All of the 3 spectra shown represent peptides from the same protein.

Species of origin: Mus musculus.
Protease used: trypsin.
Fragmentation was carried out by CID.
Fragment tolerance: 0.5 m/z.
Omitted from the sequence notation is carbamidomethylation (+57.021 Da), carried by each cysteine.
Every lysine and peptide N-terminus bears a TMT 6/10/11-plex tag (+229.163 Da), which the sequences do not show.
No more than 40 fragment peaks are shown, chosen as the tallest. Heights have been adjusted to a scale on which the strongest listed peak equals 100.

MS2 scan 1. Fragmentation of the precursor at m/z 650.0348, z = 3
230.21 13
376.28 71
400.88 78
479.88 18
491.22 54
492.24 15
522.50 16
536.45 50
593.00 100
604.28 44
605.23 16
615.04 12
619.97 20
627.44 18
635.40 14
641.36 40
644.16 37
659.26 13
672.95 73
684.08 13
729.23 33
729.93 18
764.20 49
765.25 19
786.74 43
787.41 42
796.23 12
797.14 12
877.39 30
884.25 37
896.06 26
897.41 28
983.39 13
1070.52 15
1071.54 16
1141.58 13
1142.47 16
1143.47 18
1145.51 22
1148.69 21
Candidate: GRLEDASILCLDK - 0.99
Ions assigned:
230.21 13 ?
376.28 71 y1+
400.88 78 b5++
479.88 18 b7++
491.22 54 y2+
492.24 15 y2+ 13C
522.50 16 ?
536.45 50 b8++
593.00 100 b9++
604.28 44 y3+
605.23 16 y3+ 13C
615.04 12 ?
619.97 20 ?
627.44 18 ?
635.40 14 ?
641.36 40 ?
644.16 37 precursor-H2O+++
659.26 13 ?
672.95 73 b10++
684.08 13 ?
729.23 33 b11++
729.93 18 ?
764.20 49 y4+
765.25 19 y4+ 13C
786.74 43 b12++
787.41 42 ?
796.23 12 ?
797.14 12 ?
877.39 30 y5+
884.25 37 ?
896.06 26 ?
897.41 28 ?
983.39 13 ?
1070.52 15 ?
1071.54 16 b8+
1141.58 13 ?
1142.47 16 ?
1143.47 18 ?
1145.51 22 ?
1148.69 21 y8+

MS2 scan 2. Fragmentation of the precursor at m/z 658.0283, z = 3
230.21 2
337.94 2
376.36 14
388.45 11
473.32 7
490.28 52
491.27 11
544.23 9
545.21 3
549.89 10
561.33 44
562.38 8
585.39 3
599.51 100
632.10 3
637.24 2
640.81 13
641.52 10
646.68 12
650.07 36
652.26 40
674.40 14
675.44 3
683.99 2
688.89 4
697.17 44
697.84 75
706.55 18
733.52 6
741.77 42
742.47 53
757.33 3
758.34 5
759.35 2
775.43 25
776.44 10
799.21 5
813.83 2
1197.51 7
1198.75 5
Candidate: YCLFGNNVTLANK - 0.99
Ions assigned:
230.21 2 ?
337.94 2 y4++
376.36 14 y1+
388.45 11 y5++
473.32 7 y2-NH3+
490.28 52 y2+
491.27 11 y2+ 13C
544.23 9 y3-NH3+
545.21 3 y3-NH3+ 13C
549.89 10 b7++
561.33 44 y3+
562.38 8 y3+ 13C
585.39 3 ?
599.51 100 b8++
632.10 3 ?
637.24 2 ?
640.81 13 b9-H2O++
641.52 10 ?
646.68 12 ?
650.07 36 b9++
652.26 40 precursor-H2O+++
674.40 14 y4+
675.44 3 y4+ 13C
683.99 2 ?
688.89 4 ?
697.17 44 ?
697.84 75 ?
706.55 18 b10++
733.52 6 ?
741.77 42 b11++
742.47 53 ?
757.33 3 ?
758.34 5 y5-NH3+
759.35 2 y5-NH3+ 13C
775.43 25 y5+
776.44 10 y5+ 13C
799.21 5 b12++
813.83 2 ?
1197.51 7 b8+
1198.75 5 ?

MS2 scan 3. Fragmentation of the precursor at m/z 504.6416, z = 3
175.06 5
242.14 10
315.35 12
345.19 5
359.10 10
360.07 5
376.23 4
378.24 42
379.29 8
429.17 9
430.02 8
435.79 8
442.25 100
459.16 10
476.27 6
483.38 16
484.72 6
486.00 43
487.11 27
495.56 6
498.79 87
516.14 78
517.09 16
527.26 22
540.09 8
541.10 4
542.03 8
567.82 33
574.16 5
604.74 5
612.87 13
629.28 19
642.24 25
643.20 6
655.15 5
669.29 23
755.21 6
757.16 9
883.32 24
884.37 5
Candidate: DLAILQLGNGIR - 0.99
Ions assigned:
175.06 5 y1+
242.14 10 ?
315.35 12 y6++
345.19 5 ?
359.10 10 ?
360.07 5 ?
376.23 4 ?
378.24 42 b5++
379.29 8 ?
429.17 9 ?
430.02 8 ?
435.79 8 y8++
442.25 100 b6++
459.16 10 y4+
476.27 6 ?
483.38 16 ?
484.72 6 ?
486.00 43 ?
487.11 27 ?
495.56 6 ?
498.79 87 ?
516.14 78 y5+
517.09 16 y5+ 13C
527.26 22 b8++
540.09 8 ?
541.10 4 ?
542.03 8 ?
567.82 33 ?
574.16 5 ?
604.74 5 ?
612.87 13 b10++
629.28 19 y6+
642.24 25 b4+
643.20 6 b4+ 13C
655.15 5 ?
669.29 23 b11++
755.21 6 b5+
757.16 9 y7+
883.32 24 b6+
884.37 5 b6+ 13C

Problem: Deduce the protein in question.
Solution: Guanylate cyclase soluble subunit alpha-1 (Gucy1a1, Q9ERL9).

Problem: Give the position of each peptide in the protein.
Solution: GRLEDASILCLDK (183-195), DLAILQLGNGIR (295-306), YCLFGNNVTLANK (594-606).

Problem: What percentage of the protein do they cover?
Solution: Of 691 residues, they cover 38 (5%).